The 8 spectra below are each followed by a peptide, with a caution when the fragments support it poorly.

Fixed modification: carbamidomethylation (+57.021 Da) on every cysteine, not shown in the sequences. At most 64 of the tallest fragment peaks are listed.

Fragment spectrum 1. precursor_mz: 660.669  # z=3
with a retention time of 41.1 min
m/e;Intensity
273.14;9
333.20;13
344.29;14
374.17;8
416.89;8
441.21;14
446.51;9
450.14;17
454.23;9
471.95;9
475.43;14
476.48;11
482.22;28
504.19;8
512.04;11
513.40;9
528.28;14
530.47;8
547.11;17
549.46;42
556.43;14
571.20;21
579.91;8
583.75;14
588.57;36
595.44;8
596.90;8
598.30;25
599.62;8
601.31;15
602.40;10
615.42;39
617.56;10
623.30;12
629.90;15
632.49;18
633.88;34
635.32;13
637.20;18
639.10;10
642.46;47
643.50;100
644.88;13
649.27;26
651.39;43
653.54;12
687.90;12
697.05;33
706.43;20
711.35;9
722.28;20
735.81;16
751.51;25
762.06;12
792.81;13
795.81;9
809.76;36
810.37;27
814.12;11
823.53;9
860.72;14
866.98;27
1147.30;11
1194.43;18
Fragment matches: -
Match: no confident match

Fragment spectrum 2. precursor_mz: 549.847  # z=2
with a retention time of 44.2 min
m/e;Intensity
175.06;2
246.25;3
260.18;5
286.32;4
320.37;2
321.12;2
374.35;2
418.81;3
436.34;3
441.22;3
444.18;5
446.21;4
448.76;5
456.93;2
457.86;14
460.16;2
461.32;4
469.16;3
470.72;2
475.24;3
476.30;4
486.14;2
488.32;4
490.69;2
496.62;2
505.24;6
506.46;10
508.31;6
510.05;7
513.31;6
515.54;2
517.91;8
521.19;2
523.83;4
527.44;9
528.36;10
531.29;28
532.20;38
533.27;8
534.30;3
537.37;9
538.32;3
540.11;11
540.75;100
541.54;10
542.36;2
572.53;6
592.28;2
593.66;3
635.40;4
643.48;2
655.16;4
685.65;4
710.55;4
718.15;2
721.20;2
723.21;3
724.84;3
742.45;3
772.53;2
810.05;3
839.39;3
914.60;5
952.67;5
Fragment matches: [(260.18, "y2"), (572.53, "y5"), (914.60, "y8"), (457.86, "y8++"), (286.32, "b3"), (527.44, "b5"), (839.39, "b8"), (952.67, "b9"), (540.75, "parent-H2O++")]
Match: ALTQLQAILK
Probability: 0.75

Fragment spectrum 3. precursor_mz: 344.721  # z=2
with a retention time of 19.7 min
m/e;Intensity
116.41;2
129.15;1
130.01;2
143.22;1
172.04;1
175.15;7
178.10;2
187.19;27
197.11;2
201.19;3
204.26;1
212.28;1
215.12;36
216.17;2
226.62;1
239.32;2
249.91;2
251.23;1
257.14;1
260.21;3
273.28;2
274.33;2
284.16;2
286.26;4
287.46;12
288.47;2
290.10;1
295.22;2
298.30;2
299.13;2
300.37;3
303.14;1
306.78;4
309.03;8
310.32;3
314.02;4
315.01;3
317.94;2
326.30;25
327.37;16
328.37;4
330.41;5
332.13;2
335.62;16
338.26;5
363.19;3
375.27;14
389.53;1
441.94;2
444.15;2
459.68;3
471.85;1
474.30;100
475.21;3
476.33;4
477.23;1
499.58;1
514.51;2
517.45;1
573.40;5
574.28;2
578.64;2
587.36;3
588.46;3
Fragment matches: -
Match: no confident match

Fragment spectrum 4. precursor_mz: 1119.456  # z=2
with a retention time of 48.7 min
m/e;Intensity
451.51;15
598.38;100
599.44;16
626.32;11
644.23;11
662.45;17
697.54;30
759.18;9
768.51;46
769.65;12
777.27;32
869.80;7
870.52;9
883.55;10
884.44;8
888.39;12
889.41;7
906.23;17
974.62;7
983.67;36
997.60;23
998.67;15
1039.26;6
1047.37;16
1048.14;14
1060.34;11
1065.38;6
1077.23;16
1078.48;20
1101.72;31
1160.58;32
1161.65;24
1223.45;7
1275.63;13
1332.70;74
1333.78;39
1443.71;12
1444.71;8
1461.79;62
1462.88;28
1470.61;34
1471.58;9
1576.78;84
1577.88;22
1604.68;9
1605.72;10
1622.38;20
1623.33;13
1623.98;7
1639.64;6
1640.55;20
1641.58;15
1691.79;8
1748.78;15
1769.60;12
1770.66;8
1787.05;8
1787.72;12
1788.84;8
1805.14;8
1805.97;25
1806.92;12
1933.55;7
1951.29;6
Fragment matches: -
Match: no confident match

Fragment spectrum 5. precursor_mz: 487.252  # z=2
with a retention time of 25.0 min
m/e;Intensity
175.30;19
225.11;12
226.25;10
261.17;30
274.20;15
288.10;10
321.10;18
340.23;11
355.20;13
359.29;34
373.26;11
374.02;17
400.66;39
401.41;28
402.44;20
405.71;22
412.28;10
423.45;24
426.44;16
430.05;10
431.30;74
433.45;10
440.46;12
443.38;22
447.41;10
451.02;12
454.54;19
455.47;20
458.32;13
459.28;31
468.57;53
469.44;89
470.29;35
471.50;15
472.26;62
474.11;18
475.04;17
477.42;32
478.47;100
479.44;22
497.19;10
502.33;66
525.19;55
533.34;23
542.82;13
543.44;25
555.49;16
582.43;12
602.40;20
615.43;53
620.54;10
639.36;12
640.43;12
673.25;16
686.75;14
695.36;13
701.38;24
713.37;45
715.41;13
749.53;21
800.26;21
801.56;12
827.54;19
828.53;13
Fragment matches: -
Match: none found

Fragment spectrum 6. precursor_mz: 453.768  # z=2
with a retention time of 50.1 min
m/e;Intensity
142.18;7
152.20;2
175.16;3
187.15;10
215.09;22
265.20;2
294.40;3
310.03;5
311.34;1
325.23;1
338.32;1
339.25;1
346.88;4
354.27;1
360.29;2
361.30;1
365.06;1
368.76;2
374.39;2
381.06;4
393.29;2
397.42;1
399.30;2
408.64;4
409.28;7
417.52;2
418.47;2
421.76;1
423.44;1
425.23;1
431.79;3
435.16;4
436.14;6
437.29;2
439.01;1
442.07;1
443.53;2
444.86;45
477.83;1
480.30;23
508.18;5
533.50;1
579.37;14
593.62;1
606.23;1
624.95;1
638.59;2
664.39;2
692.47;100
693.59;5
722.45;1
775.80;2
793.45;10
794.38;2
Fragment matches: [(393.29, "y3"), (508.18, "y4"), (579.37, "y5"), (692.47, "y6"), (346.88, "y6++"), (793.45, "y7"), (215.09, "b2"), (399.30, "b4"), (187.15, "a2"), (444.86, "parent-H2O++"), (693.59, "y6 13C"), (794.38, "y7 13C")]
Match: ITLADFVK
Probability: 0.80

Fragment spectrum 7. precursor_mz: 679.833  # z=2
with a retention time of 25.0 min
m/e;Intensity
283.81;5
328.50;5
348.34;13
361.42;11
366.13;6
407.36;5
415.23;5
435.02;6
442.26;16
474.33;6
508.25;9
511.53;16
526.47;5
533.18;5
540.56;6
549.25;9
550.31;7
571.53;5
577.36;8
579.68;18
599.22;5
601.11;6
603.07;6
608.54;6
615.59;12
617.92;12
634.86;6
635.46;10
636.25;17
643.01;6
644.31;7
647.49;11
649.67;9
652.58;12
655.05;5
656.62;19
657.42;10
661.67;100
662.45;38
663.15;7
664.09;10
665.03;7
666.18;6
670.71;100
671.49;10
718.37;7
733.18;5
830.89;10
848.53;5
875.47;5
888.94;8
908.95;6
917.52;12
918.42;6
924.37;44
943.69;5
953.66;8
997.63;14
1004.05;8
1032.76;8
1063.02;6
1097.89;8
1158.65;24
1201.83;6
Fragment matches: [(348.34, "y3"), (511.53, "y4"), (924.37, "y8"), (1158.65, "y10"), (848.53, "b8"), (474.33, "b5-H2O"), (718.37, "b7-NH3"), (407.36, "a4"), (670.71, "parent-H2O++")]
Match: VTAYGNEIYSNK
Probability: 0.45

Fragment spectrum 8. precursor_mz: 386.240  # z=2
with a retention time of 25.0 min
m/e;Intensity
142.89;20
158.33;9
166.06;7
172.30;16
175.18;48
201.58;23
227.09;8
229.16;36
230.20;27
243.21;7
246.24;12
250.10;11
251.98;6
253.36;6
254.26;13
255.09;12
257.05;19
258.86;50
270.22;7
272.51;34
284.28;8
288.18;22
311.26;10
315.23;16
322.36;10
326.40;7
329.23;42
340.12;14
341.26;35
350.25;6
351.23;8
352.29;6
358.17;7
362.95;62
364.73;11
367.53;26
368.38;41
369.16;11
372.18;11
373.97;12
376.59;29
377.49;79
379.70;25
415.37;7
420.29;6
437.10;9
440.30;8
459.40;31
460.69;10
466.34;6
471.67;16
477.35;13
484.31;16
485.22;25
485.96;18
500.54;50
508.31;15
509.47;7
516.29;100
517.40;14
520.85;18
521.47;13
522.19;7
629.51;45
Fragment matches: [(175.18, "y1"), (288.18, "y2"), (500.54, "y4"), (629.51, "y5"), (484.31, "b5"), (270.22, "y2-H2O"), (254.26, "b3-H2O"), (466.34, "b5-H2O"), (377.49, "parent-H2O++")]
Match: AAELVIR
Probability: 0.60

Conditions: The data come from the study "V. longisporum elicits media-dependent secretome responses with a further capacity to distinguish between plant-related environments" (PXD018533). Source species: Verticillium longisporum. The study compares the secreted proteins (exoproteome) of the vascular plant pathogen Verticillium longisporum grown in different media, including non-plant media, pectin-rich simulated xylem medium and xylem sap extracted from Brassica napus. Pre-grown mycelium was shifted into each medium for four days, and supernatant proteins were analysed by gel-based label-free LC-MS/MS. The sample: strain: Vl43; material: culture supernatant (exoproteome); medium: simulated xylem medium; time: 4 days in test medium after 4 days pre-culture. Proteins were proteolysed with trypsin. Acquisition: CID on LTQ Orbitrap Velos. Fragments were measured at unit resolution, so match them within 0.5 m/z.